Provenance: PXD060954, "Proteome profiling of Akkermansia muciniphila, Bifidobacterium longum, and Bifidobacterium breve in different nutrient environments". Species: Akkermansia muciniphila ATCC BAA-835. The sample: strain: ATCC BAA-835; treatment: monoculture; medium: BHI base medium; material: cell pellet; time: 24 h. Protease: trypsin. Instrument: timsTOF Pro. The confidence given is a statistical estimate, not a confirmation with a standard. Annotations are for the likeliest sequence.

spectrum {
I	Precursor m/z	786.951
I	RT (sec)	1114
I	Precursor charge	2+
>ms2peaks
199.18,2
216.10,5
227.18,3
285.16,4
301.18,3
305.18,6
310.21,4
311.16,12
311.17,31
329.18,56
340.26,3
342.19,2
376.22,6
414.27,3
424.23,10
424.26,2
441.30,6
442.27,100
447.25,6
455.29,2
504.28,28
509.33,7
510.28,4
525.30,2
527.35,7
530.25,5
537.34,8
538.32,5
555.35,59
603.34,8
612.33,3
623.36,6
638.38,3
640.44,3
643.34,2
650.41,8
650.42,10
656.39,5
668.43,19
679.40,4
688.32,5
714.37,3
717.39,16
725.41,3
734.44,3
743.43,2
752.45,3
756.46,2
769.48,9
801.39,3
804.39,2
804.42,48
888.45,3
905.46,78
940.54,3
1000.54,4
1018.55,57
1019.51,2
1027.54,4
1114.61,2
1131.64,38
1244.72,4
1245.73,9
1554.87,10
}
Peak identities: 305.18 y3; 376.22 y4; 447.25 y5; 504.28 y6; 603.34 y7; 717.39 y8; 804.42 y9; 905.46 y10; 1018.55 y11; 1131.64 y12; 1244.72 y13; 679.40 y14^2; 216.10 b2; 329.18 b3; 442.27 b4; 555.35 b5; 668.43 b6; 769.48 b7; 1000.54 y11-H2O; 1114.61 y12-NH3; 311.17 b3-H2O; 537.34 b5-H2O; 538.32 b5-NH3; 650.42 b6-H2O; 752.45 b7-NH3; 301.18 a3; 414.27 a4; 441.30 internal TIII
Best candidate: NTIIILTSNVGAASAK [99%]
Calculated mass: 1571.8883 Da | From protein: ATPase AAA-2 domain protein (Amuc_0059, B2ULB6) | Observed mass: 1571.887 Da